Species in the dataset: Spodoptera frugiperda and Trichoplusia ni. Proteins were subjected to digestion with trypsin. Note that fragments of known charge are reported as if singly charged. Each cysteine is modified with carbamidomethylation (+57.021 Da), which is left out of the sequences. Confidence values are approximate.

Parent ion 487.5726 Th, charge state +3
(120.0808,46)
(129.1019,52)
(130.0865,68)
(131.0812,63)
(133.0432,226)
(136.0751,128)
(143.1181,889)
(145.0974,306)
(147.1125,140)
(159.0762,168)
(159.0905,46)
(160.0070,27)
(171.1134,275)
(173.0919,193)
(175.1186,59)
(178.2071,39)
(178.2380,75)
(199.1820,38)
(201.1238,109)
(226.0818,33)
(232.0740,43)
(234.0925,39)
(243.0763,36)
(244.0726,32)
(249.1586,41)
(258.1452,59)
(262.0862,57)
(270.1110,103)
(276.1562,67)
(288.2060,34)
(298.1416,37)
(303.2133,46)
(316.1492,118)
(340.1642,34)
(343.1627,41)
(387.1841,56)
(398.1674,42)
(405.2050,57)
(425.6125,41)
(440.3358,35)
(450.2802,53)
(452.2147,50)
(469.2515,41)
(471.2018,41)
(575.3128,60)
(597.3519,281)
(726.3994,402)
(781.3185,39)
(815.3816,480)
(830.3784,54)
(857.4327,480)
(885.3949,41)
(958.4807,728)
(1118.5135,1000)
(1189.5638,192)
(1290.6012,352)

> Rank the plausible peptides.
{"AVTACTMEFFRK": "99%"}

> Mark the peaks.
y8 1118.51 | a2 143.12 | y7 958.48 | y6 857.43 | y5 726.40 | y10 1290.60 | int TA-CO 145.10 | y4 597.35 | b2 171.11 | Imm-C(cam) 133.04 | int TA 173.09 | y9 1189.56 | y1 147.11 | int VT 201.12 | y1-NH3 130.09 | int CT 262.09 | y3 450.28 | y1-H2O 129.10 | y2 303.21 | Imm-F 120.08 | int AC 232.07 | int CT-CO 234.09

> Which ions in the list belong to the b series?
b2.